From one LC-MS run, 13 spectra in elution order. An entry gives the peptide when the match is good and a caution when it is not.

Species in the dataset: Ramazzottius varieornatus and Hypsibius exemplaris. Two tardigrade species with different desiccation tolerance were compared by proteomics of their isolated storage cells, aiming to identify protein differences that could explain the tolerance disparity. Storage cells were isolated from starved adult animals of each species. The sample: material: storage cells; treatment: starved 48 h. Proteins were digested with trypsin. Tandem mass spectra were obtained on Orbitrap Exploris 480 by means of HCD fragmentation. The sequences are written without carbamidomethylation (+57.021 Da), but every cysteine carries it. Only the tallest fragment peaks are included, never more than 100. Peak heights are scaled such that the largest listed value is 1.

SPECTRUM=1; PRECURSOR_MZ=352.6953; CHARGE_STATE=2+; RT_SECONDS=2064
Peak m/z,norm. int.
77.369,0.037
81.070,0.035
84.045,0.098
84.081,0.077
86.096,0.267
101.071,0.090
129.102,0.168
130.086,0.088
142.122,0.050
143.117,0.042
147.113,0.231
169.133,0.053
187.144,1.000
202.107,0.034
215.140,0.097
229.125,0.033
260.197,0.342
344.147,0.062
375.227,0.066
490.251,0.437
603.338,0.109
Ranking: unidentified

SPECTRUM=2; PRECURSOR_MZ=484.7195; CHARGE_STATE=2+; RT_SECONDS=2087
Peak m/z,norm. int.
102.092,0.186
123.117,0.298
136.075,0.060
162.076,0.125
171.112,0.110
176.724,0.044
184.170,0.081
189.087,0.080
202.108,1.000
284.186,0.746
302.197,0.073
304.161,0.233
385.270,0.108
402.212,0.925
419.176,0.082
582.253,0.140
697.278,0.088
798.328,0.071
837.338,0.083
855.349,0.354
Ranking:
1) LGTDYDER - very strong
Peak annotations: 136.075 = imm Y, 171.112 = b2, 304.161 = y2, 419.176 = y7-18^2+, 582.253 = y4, 697.278 = y5, 798.328 = y6, 837.338 = y7-18, 855.349 = y7

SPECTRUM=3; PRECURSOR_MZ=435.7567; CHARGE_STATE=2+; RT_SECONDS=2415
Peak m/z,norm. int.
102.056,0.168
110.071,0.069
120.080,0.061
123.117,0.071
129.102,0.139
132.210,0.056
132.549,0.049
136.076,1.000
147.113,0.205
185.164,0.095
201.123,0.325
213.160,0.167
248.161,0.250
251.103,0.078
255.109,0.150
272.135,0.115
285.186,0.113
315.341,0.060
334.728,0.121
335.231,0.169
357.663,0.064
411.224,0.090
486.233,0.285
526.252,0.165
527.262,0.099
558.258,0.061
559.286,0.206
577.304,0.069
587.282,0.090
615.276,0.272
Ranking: unknown

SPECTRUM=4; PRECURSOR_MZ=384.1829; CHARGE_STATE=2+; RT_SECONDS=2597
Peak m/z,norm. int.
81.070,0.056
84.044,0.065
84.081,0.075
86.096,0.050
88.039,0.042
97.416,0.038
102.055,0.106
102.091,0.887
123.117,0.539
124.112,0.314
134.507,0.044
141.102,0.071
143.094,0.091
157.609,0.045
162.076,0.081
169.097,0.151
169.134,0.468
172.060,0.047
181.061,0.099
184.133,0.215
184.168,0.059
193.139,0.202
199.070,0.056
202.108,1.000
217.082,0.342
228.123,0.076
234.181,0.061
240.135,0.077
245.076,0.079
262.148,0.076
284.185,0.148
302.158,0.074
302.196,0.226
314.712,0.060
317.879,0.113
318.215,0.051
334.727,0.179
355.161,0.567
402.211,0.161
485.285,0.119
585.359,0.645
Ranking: no peptide assigned

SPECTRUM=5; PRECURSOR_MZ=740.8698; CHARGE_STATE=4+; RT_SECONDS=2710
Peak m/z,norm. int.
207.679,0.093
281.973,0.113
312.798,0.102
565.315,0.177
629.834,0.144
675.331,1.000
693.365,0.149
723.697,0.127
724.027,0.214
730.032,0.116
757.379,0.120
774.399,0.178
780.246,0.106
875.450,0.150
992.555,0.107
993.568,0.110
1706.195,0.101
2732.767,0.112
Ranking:
1) RPLPDNVTVHEPKEEESQTVPSSEQK - strong
Peak annotations: 565.315 = b10^2+, 629.834 = b11^2+, 675.331 = y6, 693.365 = b6, 757.379 = y7-17, 774.399 = y7, 875.450 = y8, 992.555 = b9

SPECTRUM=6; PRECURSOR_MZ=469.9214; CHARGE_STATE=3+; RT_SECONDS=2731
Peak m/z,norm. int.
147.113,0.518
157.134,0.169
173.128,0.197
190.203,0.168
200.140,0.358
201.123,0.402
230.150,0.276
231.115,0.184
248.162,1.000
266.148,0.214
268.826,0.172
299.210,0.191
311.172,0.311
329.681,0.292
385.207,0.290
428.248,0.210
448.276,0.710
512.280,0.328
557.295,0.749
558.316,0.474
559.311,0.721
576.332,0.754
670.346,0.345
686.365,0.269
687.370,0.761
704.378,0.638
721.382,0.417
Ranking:
1) AKVEEFQQSLTK - very strong
Peak annotations: 147.113 = y1, 173.128 = SL-28 internal, 200.140 = b2, 201.123 = SL internal, 230.150 = y2-18, 248.162 = y2, 299.210 = b3, 428.248 = b4, 448.276 = y4, 557.295 = b5, 558.316 = y5-18, 559.311 = y5-17, 576.332 = y5, 687.370 = y6-17, 704.378 = precursor^2+

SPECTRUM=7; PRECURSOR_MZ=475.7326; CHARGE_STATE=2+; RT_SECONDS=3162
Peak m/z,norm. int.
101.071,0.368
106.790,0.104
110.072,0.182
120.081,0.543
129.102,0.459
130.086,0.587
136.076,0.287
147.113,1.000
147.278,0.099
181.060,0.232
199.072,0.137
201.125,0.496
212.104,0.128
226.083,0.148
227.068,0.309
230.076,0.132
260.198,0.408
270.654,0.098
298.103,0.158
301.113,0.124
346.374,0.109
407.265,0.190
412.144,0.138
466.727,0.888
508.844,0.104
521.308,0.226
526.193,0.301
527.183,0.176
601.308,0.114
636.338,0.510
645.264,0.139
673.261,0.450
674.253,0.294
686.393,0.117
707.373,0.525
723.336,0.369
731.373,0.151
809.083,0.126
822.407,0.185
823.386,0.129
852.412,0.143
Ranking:
1) QDADNFLK - very strong
Peak annotations: 101.071 = a1, 120.081 = imm F, 129.102 = y1-18, 130.086 = y1-17, 147.113 = y1, 226.083 = b2-18, 227.068 = b2-17, 230.076 = DN internal, 260.198 = y2, 298.103 = b3-17, 301.113 = ADN internal, 407.265 = y3, 412.144 = b4-18, 466.727 = precursor-18^2+, 521.308 = y4, 526.193 = b5-18, 636.338 = y5, 673.261 = b6-18, 707.373 = y6, 822.407 = y7

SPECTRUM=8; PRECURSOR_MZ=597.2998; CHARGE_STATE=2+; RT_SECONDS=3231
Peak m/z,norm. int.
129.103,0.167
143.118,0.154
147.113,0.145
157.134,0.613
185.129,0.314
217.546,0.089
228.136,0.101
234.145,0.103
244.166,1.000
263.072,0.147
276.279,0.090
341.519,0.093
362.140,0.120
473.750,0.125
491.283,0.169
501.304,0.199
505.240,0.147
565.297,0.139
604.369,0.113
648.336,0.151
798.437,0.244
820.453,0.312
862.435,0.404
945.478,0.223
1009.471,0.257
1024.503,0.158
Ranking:
1) ALM[Oxidation]DVM[Oxidation]GSIPK - strong
Peak annotations: 129.103 = y1-18, 147.113 = y1, 157.134 = a2, 185.129 = b2, 244.166 = y2, 263.072 = M[Oxidation]D internal, 362.140 = M[Oxidation]DV internal, 501.304 = y5, 505.240 = y9^2+, 565.297 = precursor-64^2+, 648.336 = y6, 798.437 = y8-64, 862.435 = y8, 945.478 = y9-64, 1009.471 = y9

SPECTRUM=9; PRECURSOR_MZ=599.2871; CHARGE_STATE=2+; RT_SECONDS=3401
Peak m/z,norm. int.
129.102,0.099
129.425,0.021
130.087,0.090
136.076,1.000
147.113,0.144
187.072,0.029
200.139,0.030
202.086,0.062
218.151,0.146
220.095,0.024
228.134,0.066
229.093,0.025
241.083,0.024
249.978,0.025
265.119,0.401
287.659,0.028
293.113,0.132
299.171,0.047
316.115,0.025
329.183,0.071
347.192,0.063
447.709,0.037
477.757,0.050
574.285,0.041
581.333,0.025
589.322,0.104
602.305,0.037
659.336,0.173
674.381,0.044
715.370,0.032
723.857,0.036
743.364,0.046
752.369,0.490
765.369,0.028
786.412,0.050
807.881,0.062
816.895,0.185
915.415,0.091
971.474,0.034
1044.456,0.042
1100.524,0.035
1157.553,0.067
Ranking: no peptide assigned

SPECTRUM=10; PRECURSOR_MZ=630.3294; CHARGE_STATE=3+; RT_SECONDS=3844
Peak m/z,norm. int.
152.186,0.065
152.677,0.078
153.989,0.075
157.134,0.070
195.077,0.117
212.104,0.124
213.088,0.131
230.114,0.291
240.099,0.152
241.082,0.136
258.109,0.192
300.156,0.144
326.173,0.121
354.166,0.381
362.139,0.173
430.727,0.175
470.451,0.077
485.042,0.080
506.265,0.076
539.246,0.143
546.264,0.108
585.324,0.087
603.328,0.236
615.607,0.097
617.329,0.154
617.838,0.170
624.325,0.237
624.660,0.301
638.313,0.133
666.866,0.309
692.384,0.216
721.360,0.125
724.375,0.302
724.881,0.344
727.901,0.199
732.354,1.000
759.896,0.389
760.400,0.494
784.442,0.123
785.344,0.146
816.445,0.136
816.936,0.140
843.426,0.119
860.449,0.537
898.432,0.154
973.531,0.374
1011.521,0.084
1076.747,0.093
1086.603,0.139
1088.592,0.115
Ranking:
1) QELADVM[Oxidation]LIKPETSGNK - very strong
Peak annotations: 230.114 = a2, 240.099 = b2-18, 241.082 = b2-17, 258.109 = b2, 300.156 = LAD internal, 354.166 = b3-17, 362.139 = DVM[Oxidation] internal, 430.727 = y8^2+, 506.265 = y5, 539.246 = b5-18, 617.329 = y11^2+, 624.325 = precursor-18^3+, 624.660 = precursor-17^3+, 638.313 = b6-18, 666.866 = y12^2+, 724.375 = y13^2+, 724.881 = y13^2+ isotope, 727.901 = y14-64^2+, 732.354 = y7, 759.896 = y14^2+, 760.400 = y14^2+ isotope, 784.442 = y15-64^2+, 785.344 = b7-18, 816.445 = y15^2+, 843.426 = y8-17, 860.449 = y8, 898.432 = b8-18, 973.531 = y9, 1011.521 = b9-18, 1086.603 = y10

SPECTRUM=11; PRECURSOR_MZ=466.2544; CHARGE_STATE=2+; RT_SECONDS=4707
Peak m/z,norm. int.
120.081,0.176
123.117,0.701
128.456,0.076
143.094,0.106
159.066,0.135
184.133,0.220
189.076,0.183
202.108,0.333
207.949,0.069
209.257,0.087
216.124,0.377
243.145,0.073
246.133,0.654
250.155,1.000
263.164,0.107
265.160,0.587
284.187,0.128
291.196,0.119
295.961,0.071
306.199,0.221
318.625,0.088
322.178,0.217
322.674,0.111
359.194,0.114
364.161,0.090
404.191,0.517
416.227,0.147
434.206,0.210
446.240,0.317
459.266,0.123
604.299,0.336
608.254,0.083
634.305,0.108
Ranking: not identified

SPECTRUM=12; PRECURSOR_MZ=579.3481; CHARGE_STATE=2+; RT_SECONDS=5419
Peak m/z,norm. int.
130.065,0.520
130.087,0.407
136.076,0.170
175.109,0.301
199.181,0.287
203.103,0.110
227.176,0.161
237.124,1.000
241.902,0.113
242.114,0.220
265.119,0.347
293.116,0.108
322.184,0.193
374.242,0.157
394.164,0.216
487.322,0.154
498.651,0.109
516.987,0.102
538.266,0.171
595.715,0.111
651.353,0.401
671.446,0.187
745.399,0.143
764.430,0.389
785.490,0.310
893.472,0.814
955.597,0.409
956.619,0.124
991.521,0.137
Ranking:
1) TTGLNAILKLN - strong
Peak annotations: 175.109 = a2, 203.103 = b2, 242.114 = b3-18, 374.242 = y3, 487.322 = y4, 671.446 = y6, 785.490 = y7, 955.597 = y9

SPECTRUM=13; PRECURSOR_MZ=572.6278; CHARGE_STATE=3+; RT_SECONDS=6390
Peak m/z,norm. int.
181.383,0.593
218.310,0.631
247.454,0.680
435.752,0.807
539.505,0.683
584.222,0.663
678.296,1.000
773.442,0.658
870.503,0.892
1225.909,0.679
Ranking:
1) GPGFGDFPAPLEDAVVK - weak
Peak annotations: 435.752 = y8^2+, 678.296 = b7, 773.442 = y7, 870.503 = y8